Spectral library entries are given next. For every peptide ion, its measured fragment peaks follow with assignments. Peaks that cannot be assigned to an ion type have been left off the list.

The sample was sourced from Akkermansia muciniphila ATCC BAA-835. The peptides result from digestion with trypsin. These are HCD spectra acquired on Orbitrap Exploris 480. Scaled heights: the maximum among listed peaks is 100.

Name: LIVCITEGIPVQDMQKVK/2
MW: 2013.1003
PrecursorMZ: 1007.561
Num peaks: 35
129.1021 7 y1-H2O
147.1125 3 y1
199.1804 15 a2
203.0849 7 int VC
227.1753 23 b2
316.1693 8 int IVC
326.2436 8 b3
374.2769 3 y3
397.2087 4 int EGIP
401.2013 2 int ITEG
401.2589 4 a4
429.2528 30 b4
502.3365 3 y4
514.3441 3 a5
542.3405 7 b5
625.3774 3 b6-H2O
633.3741 8 y5
643.3849 4 b6
699.3166 6 int PVQDMQ
748.4066 5 y6
772.4213 3 b7
811.4395 5 b8-H2O
829.4478 17 b8
844.9346 3 y15^2
876.4614 6 y7
894.4788 5 y16^2
942.5318 5 b9
1055.5594 3 y9-NH3
1072.5818 100 y9
1185.6656 7 y10
1242.6869 25 y11
1371.7323 11 y12
1472.7782 21 y13
1585.8735 3 y14
1688.8750 5 y15
Probability correct: 0.99

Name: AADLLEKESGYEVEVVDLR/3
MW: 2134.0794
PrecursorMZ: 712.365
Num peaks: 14
102.0550 20 immonium E
115.0867 20 a2
136.0756 67 immonium Y
175.1190 25 y1
258.1105 36 b3
288.2028 98 y2
371.1891 21 b4
403.2303 22 y3
502.2980 44 y4
601.3651 70 y5
730.4128 100 y6
829.4792 49 y7
915.4369 60 b17-H2O^2
1306.6139 20 b12
Probability correct: 0.99

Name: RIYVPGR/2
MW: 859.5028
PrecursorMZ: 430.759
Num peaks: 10
112.0867 21 immonium R-NH3
157.1098 19 y1-H2O
158.0915 19 y1-NH3
175.1185 100 y1
312.1669 26 y3-NH3
422.2453 79 precursor-NH3^2
532.3244 37 b4
591.3222 25 y5
686.4050 16 b6
704.4006 43 y6
Probability correct: 0.98

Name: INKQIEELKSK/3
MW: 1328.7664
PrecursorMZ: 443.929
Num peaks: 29
101.0709 8 immonium Q
102.0549 16 immonium E
129.1021 100 y1-H2O
130.0862 10 y1-NH3
147.1126 25 y1
200.1392 9 a2
228.1339 8 b2
234.1445 27 y2
243.1442 16 int NK
362.2401 13 y3
371.2059 15 int NKQ
438.2534 9 precursor-NH3^3
467.2603 8 b4-NH3
479.2679 9 y8-NH3^2
484.2892 15 b4
543.3140 8 y9-NH3^2
551.8266 33 y9^2
586.3590 8 y5-H2O
599.8431 9 y10-H2O^2
600.3373 24 y10-NH3^2
604.3664 24 y5
608.8475 65 y10^2
715.3981 11 y6-H2O
733.4080 34 y6
846.4927 31 y7
855.4613 8 b7
956.5428 9 y8-H2O
957.5308 14 y8-NH3
974.5535 28 y8
Probability correct: 0.99